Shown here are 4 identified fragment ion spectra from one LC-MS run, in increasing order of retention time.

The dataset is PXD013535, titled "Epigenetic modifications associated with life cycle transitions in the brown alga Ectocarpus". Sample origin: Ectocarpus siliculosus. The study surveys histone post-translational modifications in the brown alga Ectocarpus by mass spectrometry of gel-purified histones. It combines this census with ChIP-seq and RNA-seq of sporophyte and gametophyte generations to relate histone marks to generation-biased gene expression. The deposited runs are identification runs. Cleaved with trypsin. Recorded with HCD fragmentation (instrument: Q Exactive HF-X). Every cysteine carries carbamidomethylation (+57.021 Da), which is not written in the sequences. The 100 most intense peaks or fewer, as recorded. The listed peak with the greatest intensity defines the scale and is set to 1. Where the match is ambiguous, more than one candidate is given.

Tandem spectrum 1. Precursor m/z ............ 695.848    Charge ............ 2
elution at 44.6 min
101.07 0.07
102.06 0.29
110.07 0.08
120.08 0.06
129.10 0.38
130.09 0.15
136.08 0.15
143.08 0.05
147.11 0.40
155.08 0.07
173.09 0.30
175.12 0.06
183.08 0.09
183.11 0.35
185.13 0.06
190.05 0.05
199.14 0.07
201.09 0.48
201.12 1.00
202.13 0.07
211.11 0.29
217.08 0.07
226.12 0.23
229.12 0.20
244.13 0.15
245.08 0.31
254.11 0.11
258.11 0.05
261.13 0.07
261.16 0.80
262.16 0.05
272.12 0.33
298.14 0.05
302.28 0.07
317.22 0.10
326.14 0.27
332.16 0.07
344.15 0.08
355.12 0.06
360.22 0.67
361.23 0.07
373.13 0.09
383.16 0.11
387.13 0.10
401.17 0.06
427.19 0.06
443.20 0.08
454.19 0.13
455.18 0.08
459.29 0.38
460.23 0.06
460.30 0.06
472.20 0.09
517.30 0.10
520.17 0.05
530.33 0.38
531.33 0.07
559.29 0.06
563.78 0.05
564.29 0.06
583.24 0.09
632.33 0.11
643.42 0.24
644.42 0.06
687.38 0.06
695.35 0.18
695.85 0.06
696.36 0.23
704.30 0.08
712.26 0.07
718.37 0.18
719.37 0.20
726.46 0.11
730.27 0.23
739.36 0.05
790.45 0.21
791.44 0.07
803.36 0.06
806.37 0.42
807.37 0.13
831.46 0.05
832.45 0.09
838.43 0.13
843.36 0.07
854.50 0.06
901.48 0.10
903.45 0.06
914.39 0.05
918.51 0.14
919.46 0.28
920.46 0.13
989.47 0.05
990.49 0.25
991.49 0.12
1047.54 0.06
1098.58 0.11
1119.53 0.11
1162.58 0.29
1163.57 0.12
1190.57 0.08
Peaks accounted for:
147.11,y1
261.16,y2
360.22,y3
459.29,y4
530.33,y5
643.42,y6
790.45,y7
918.51,y8
1047.54,y9
1162.58,y10
229.12,b2
344.15,b3
129.10,y1-H2O
130.09,y1-NH3
244.13,y2-NH3
901.48,y8-NH3
1098.58,y10-CH4SO
211.11,b2-H2O
326.14,b3-H2O
455.18,b4-H2O
583.24,b5-H2O
730.27,b6-H2O
843.36,b7-H2O
914.39,b8-H2O
102.06,a1
201.12,a2
695.85,prec++
185.13,int LA
199.14,int VV
217.08,int DE-CO
245.08,int DE
258.11,int EQ
261.13,int M(+15.99)L
332.16,int M(+15.99)LA
472.20,int VDEQ
520.17,int DEQM(+15.99)
101.07,immonium Q
202.13,a2 isotope
262.16,y2 isotope
361.23,y3 isotope
460.30,y4 isotope
644.42,y6 isotope
Top candidate: EVDEQM(+15.99)LAVVNK, probability 0.99
Elemental formula: C58H99N15O22S
Calculated mass: 1389.6810 Da
Backbone bonds with an ion: 10 of 11
From protein: Tubulin beta chain (TUB, D8LIS2)
Order not shown by the fragments: E1-V2

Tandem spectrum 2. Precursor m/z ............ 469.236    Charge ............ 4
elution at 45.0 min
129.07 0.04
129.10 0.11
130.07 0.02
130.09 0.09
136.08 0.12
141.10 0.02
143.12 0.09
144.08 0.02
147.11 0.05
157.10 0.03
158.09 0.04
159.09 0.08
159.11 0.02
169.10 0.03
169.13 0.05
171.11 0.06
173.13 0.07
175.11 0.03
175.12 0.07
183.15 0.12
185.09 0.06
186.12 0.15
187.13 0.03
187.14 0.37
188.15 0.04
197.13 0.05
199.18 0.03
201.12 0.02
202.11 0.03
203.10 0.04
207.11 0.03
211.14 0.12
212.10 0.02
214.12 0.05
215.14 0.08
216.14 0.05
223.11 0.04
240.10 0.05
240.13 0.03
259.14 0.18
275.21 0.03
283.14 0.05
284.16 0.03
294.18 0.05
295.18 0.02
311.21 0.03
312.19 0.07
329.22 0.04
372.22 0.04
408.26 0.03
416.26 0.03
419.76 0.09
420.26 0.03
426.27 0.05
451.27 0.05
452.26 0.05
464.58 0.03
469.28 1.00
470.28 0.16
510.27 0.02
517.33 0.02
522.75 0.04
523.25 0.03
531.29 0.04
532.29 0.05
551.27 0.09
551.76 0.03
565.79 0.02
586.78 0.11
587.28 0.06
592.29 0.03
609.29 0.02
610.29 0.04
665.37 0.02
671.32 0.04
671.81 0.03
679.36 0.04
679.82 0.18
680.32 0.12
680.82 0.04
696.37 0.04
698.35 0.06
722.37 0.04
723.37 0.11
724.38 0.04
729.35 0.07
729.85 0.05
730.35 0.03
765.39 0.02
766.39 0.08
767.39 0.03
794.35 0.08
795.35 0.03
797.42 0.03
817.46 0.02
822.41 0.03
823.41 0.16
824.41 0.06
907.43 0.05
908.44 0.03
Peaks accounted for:
175.12,y1
592.29,y4
794.35,y6
907.43,y7
522.75,y8++
586.78,y10++
679.82,y11++
729.35,y12++
215.14,b2
158.09,y1-NH3
197.13,b2-H2O
187.14,a2
159.09,immonium W
188.15,a2 isotope
523.25,y8++ isotope
587.28,y10++ isotope
680.32,y11++ isotope
680.82,y11++ 2nd isotope
729.85,y12++ isotope
730.35,y12++ 2nd isotope
795.35,y6 isotope
908.44,y7 isotope
Top candidate: TLTTVWAGHLSDECKR, probability 0.99
Elemental formula: C80H128N24O26S
Calculated mass: 1872.9152 Da
Backbone bonds with an ion: 9 of 15
From protein: Ribosomal protein L3 (Esi_0110_0046, D7FHR5)
Order not shown by the fragments: T1-L2, A7-G8, S11-D12, E13-K15

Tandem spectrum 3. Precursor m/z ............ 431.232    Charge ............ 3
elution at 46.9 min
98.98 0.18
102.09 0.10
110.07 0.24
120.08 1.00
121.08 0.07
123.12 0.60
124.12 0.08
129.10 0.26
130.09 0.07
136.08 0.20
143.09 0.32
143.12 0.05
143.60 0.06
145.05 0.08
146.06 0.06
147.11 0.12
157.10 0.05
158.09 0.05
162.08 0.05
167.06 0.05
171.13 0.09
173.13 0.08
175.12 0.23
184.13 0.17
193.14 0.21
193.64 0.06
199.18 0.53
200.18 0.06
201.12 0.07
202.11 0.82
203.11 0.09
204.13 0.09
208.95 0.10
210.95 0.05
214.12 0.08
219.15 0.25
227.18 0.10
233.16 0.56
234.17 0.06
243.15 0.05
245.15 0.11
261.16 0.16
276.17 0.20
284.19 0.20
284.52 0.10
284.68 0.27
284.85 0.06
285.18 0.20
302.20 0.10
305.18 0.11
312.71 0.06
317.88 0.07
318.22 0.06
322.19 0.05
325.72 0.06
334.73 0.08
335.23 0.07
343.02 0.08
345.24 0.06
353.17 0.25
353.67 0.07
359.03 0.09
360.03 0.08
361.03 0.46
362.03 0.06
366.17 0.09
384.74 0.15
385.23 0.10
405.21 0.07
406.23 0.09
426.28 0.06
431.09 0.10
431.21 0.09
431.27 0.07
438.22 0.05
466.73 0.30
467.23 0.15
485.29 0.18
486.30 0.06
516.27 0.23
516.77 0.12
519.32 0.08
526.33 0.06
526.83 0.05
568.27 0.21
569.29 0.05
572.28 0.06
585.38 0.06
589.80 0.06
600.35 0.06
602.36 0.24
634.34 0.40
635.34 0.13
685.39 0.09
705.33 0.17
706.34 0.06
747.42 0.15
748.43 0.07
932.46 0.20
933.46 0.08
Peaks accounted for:
175.12,y1
276.17,y2
405.21,y3
568.27,y4
705.33,y5
353.17,y5++
438.22,y7++
932.46,y8
466.73,y8++
516.27,y9++
589.80,y10++
261.16,b2
158.09,y1-NH3
243.15,b2-H2O
233.16,a2
214.12,int VGG
110.07,immonium H
120.08,immonium F
136.08,immonium Y
121.08,immonium F isotope
234.17,a2 isotope
353.67,y5++ isotope
467.23,y8++ isotope
516.77,y9++ isotope
706.34,y5 isotope
933.46,y8 isotope
Top candidate: IFVGGLHYETR, probability 0.99
Elemental formula: C60H90N16O16
Calculated mass: 1290.6721 Da
Backbone bonds with an ion: 9 of 10
From protein: RRM domain-containing protein (Esi_0058_0029, D7G4R7)
Order not shown by the fragments: G5-L6

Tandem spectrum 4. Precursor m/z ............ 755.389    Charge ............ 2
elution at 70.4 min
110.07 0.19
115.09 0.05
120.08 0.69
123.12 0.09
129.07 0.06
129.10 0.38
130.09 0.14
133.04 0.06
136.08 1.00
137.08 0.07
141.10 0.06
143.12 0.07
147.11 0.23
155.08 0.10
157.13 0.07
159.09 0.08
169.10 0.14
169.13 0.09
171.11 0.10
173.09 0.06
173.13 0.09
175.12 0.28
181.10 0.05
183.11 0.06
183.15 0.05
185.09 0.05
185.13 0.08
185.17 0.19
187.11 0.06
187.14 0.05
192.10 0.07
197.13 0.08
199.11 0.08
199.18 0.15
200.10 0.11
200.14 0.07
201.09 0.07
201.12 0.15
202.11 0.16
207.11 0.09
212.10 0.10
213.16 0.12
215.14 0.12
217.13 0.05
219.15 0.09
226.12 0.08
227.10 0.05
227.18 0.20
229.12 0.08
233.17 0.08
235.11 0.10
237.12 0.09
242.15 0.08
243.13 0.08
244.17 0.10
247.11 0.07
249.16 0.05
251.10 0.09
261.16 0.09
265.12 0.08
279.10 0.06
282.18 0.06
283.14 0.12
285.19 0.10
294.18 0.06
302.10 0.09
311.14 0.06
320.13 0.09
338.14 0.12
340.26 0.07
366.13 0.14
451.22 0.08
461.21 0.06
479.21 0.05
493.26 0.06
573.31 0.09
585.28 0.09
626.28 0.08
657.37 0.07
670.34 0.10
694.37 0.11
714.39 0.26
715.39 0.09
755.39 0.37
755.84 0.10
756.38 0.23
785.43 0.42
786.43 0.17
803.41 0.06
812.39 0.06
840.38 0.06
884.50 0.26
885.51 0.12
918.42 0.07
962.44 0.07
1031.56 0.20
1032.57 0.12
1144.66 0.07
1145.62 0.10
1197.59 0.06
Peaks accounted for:
175.12,y1
657.37,y7
714.39,y8
785.43,y9
884.50,y10
1031.56,y11
1144.66,y12
366.13,b3
479.21,b4
626.28,b5
461.21,b4-H2O
338.14,a3
755.39,prec++
212.10,int GGP
120.08,immonium F
136.08,immonium Y
137.08,immonium Y isotope
715.39,y8 isotope
786.43,y9 isotope
885.51,y10 isotope
1032.57,y11 isotope
Top candidate: SDYLFVAGGPVGTAR, probability 0.99
Elemental formula: C68H104N18O21
Calculated mass: 1508.7623 Da
Backbone bonds with an ion: 7 of 14
From protein: Superoxide dismutase (Esi_0056_0049, D8LPY1)
Order not shown by the fragments: S1-Y3, G9-A14